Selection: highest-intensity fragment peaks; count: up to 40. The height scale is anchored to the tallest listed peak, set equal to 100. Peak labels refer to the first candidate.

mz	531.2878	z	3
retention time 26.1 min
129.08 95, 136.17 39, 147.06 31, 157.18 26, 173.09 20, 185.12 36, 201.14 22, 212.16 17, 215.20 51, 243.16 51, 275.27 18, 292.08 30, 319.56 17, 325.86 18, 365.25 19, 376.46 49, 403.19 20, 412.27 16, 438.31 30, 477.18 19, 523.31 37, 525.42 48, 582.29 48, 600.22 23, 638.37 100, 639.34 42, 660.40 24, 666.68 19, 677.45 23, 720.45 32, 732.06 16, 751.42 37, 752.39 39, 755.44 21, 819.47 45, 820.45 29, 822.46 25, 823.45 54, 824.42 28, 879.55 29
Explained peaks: 147.06 is y1 | 275.27 is y2 | 438.31 is y3 | 638.37 is y5 | 751.42 is y6 | 822.46 is y7 | 879.55 is y8 | 666.68 is y12²⁺ | 732.06 is y13²⁺ | 600.22 is b5 | 129.08 is y1-H2O | 582.29 is b5-H2O | 403.19 is y7-NH3²⁺ or y7-H2O²⁺ | 525.42 is precursor-H2O³⁺ | 136.17 is imm. Y | 639.34 is y5 13C
Interpretation: EMKPNLGAIAEYKK
ID confidence: almost certain
Modifications: none
Elemental formula: C71H118N18O21S
Calculated monoisotopic mass: 1590.8440 Da
Error: -1.5 ppm
Intensity explained: 46%
Cleavages seen: 10 of 13
Protein match: Structural maintenance of chromosomes protein 4 (Smc4, Q8CG47)
Protein positions: 1083-1096
Protein's organism: Mus musculus
Neutral mass: 1590.842 Da
Order not shown by the fragments: K3-N5, A10-E11

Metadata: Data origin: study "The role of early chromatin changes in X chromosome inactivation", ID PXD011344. The origin of the sample is Mus musculus. Recorded for this sample: strain: TX1072 female embryonic stem cell line or derived clone; material: embryonic stem cell nuclear extract; extract: anti-FLAG immunoprecipitation, on-bead digest. Digest: trypsin. MS/MS on Orbitrap Fusion, fragmentation by HCD. Fragments were measured at unit resolution, so match them within 0.5 m/z.